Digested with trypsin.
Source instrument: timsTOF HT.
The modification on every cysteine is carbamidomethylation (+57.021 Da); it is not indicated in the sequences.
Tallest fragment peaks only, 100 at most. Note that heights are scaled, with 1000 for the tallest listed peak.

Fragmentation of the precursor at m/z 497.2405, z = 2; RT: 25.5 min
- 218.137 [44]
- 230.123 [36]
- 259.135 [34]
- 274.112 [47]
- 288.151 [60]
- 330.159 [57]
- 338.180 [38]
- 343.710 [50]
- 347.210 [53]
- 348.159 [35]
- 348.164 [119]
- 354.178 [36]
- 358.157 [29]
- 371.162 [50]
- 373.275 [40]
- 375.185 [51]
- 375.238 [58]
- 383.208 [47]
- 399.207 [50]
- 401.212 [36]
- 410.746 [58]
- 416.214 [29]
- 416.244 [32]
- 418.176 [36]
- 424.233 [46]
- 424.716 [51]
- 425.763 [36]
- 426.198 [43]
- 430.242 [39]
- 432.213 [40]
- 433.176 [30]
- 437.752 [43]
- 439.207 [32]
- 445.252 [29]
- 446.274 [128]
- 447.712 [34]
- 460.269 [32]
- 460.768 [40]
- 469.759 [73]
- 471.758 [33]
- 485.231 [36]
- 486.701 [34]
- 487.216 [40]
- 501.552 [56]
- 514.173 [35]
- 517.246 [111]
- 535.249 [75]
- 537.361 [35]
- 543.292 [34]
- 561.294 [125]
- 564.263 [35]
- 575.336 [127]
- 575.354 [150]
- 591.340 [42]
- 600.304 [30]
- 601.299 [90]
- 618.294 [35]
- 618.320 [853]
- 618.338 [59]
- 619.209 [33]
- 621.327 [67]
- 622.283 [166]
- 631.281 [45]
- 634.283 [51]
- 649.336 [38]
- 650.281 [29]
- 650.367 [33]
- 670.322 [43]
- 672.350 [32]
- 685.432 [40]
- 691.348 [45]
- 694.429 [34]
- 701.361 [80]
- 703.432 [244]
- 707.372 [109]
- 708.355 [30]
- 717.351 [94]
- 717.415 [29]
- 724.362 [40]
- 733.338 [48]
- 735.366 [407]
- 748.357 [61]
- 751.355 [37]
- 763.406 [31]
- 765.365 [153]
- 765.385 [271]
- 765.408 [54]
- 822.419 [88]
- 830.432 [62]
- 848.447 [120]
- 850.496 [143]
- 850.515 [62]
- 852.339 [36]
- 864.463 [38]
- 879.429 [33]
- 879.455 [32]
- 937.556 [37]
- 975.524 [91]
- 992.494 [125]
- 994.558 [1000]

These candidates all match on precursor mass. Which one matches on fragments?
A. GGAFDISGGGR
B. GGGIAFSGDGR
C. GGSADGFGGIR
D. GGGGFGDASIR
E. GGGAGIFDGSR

Final answer: D, GGGGFGDASIR. Tally of matched b and y ions: 1 for A, 2 for B, 1 for C, 8 for D and 2 for E.

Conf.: 99%
Fragment matches: 375.238 y3+; 446.274 y4+; 561.294 y5+; 618.320 y6+; 765.385 y7+; 822.419 y8+; 879.429 y9+; 433.176 b6+; 543.292 y5-H2O+; 600.304 y6-H2O+; 601.299 y6-NH3+; 748.357 y7-NH3+; 358.157 b5-H2O+